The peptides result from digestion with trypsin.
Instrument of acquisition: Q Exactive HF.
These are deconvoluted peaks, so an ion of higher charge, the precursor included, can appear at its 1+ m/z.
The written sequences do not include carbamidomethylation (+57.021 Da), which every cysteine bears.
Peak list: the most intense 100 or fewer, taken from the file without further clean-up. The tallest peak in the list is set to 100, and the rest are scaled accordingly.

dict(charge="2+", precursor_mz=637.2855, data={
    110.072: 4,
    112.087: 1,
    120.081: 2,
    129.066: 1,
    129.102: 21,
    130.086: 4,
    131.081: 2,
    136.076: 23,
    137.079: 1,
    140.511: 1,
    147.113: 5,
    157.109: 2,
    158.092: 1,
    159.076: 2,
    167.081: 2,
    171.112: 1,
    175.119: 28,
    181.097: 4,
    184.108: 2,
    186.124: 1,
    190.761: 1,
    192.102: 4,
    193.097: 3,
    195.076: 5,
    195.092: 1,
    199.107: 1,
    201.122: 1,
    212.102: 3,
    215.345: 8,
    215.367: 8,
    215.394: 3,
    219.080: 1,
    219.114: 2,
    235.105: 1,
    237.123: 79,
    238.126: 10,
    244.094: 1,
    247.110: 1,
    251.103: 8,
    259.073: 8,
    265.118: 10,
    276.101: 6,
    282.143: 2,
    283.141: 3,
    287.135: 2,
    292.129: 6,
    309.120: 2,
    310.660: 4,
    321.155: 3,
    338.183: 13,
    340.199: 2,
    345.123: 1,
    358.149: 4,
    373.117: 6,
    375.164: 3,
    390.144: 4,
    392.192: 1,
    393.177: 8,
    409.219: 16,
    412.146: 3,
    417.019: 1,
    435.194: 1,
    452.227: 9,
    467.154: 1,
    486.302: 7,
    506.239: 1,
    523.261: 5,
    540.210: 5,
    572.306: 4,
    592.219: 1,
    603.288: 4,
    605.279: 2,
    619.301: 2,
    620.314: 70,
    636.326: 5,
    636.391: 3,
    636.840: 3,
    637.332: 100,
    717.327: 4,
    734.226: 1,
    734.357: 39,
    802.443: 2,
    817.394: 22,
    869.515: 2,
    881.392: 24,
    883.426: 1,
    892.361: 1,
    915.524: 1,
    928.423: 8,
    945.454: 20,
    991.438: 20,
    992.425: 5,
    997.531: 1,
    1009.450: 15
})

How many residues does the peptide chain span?
Peptide length = 10 residues.

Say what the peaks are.
175.119 [y(1)]; 338.183 [y(2)]; 452.227 [y(3)]; 523.261 [y(4)]; 620.314 [y(5)]; 310.660 [y(5)++]; 734.357 [y(6)]; 881.392 [y(7)]; 1009.450 [y(8)]; 265.118 [b(2)]; 393.177 [b(3)]; 540.210 [b(4)]; 157.109 [y(1)-H2O]; 158.092 [y(1)-NH3]; 321.155 [y(2)-NH3]; 435.194 [y(3)-NH3]; 506.239 [y(4)-NH3]; 603.288 [y(5)-NH3]; 717.327 [y(6)-NH3]; 817.394 [y(7)-CH4SO]; 945.454 [y(8)-CH4SO]; 992.425 [y(8)-NH3]; 247.110 [b(2)-H2O]; 375.164 [b(3)-H2O]; 237.123 [a(2)]; 184.108 [int(NP-CO)]; 212.102 [int(NP)]; 276.101 [int(QM(ox))]; 283.141 [int(NPA)]; 292.129 [int(YQ)]; 390.144 [int(QM(ox)N)]; 112.087 [imm R-NH3]; 136.076 [imm Y]; 137.079 [imm Y M+1]; 238.126 [a(2) M+1]

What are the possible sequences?
TYQM(ox)NPANYR
P(correct): 99%

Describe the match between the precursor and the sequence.
Referenced to the computed m/z of 637.2851, the error is +0.6 ppm.

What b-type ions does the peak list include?
b2, b3 and b4.

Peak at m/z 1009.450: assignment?
m/z 1009.450 is due to y(8), that is, the last 8 residues (QMNPANYR), charge 1+.